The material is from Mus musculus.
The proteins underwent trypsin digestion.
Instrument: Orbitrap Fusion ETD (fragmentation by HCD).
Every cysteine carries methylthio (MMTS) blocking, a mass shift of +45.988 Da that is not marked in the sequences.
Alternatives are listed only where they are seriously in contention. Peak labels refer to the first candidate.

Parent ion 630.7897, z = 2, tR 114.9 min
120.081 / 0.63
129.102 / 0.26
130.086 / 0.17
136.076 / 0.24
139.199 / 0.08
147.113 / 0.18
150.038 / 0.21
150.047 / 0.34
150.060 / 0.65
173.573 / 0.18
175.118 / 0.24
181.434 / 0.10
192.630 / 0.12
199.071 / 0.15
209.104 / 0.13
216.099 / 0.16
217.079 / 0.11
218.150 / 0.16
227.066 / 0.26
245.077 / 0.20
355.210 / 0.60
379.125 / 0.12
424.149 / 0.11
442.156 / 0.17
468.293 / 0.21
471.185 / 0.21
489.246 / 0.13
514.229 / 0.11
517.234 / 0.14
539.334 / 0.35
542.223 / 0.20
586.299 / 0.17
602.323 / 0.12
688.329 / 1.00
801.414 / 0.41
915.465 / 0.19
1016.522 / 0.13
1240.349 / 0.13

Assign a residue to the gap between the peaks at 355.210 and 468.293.
Gap: 113.083 | Match: leucine or isoleucine (L/I) | Residue mass: 113.084

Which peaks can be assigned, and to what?
y1-H2O (129.102), y1-NH3 (130.086), y1 (147.113), int HA (209.104), int TN (216.099), a2 (217.079), y2 (218.150), b2-H2O (227.066), b2 (245.077), y3 (355.210), b4-H2O (442.156), y4 (468.293), int CAIH (471.185), y5 (539.334), y6 (688.329), y7 (801.414)

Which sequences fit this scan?
EDTNLCAIHAK (confidence 99%)

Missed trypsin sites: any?
Zero missed sites.

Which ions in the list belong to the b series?
b2.